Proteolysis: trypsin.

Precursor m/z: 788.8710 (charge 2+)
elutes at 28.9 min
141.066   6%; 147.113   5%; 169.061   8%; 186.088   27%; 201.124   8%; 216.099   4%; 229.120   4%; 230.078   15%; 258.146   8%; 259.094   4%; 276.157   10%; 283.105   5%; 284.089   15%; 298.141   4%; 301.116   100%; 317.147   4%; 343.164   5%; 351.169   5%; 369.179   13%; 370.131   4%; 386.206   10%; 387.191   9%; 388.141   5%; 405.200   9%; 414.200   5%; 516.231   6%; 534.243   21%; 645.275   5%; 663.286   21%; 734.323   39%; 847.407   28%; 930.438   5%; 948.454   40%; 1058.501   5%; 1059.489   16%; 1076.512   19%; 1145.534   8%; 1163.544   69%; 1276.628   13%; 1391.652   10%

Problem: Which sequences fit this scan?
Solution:
#1 ANDLSQTLAEEEEK | 0.99

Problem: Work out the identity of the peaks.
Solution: 147.113 (y1); 276.157 (y2); 405.200 (y3); 534.243 (y4); 663.286 (y5); 734.323 (y6); 847.407 (y7); 948.454 (y8); 1076.512 (y9); 1163.544 (y10); 1276.628 (y11); 1391.652 (y12); 186.088 (b2); 301.116 (b3); 414.200 (b4); 258.146 (y2-H2O); 387.191 (y3-H2O); 516.231 (y4-H2O); 645.275 (y5-H2O); 930.438 (y8-H2O); 1058.501 (y9-H2O); 1059.489 (y9-NH3); 1145.534 (y10-H2O); 169.061 (b2-NH3); 283.105 (b3-H2O); 284.089 (b3-NH3); 386.206 (a4); 201.124 (LS internal); 216.099 (SQ internal); 229.120 (DL internal); 230.078 (ND internal); 259.094 (EE internal); 317.147 (SQT internal); 343.164 (NDL internal)

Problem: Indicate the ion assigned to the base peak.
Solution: Identity of m/z 301.116: b3 - the first 3 residues (AND), charge 1+.